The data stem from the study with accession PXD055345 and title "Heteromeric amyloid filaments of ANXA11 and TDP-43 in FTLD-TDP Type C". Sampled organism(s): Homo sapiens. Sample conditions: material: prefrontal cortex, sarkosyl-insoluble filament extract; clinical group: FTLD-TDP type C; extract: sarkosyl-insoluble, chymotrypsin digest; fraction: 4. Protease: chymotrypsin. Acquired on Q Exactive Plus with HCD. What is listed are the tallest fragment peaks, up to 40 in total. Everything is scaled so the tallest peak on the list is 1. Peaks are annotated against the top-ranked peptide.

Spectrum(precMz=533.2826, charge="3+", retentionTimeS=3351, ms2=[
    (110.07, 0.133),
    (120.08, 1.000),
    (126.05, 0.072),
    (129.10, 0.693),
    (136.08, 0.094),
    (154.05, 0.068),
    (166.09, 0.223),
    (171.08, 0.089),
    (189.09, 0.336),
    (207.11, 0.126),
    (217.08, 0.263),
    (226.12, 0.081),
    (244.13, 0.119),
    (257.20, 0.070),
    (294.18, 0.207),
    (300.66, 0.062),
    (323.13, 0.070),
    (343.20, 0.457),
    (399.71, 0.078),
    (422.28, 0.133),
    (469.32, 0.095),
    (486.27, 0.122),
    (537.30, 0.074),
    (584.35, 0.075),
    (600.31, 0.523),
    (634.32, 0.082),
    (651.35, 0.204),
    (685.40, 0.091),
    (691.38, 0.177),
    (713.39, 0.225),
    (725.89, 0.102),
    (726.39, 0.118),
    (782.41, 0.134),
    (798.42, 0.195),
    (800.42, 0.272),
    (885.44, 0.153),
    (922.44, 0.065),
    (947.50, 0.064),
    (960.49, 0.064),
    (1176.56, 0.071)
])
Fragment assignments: 120.08: immonium F, 166.09: y1, 189.09: a2, 217.08: b2, 244.13: int(DK), 257.20: int(KK), 294.18: y2, 300.66: b5++, 399.71: y6++, 422.28: y3, 486.27: b4, 537.30: y4, 600.31: b5, 634.32: y5-NH3, 651.35: y5, 685.40: a6, 691.38: y11++, 713.39: b6, 782.41: b7-H2O, 798.42: y6, 800.42: b7, 885.44: y7, 947.50: b8, 1176.56: b10
Proposed peptides: {"SEIRNISFNDKKF": "confident"}
Elemental formula: C71H112N20O22
Cleavages seen: 10 of 12
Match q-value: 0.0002
Order not fixed by the main ion series: S1-E2, I3-R4